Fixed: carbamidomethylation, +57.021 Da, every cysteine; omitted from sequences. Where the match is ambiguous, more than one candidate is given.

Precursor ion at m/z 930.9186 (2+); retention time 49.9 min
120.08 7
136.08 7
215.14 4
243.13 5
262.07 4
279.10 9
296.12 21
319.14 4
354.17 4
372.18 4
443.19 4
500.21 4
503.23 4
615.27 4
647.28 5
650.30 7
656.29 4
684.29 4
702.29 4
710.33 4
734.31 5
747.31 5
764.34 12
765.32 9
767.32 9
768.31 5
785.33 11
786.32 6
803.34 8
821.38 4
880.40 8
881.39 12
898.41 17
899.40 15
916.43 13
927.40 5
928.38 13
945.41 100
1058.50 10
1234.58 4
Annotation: [(296.12, "y2 +NY"), (443.19, "y3 +F"), (500.21, "y4 +G"), (647.28, "y5 +F"), (734.31, "y6 +S"), (945.41, "y8 +PN"), (1058.50, "y9 +L"), (243.13, "b2 +EI"), (372.18, "b3 +E"), (615.27, "b5 +EN"), (702.29, "b6 +S"), (803.34, "b7 +T"), (916.43, "b8 +L"), (279.10, "y2-NH3"), (927.40, "y8-H2O"), (928.38, "y8-NH3"), (354.17, "b3-H2O"), (684.29, "b6-H2O"), (785.33, "b7-H2O"), (786.32, "b7-NH3"), (898.41, "b8-H2O"), (899.40, "b8-NH3"), (215.14, "a2"), (319.14, "int GFN"), (503.23, "int PNSFG"), (650.30, "int PNSFGF"), (120.08, "F immonium"), (136.08, "Y immonium")]
Interpretation: EIEENSTLPNSFGFNY [99%]
PTMs: none | Elemental formula: C83H117N19O30 | Precursor mass error: +0.7 ppm | Precursor neutral mass: 1859.823 Da | Order not shown by the fragments: E1-I2, E4-N5, P9-N10, N15-Y16

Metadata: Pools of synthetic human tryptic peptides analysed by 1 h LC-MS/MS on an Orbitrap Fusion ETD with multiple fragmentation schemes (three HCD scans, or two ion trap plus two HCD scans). Experimental condition: run type: standard. Fragmentation: HCD. The peptides are synthetic standards.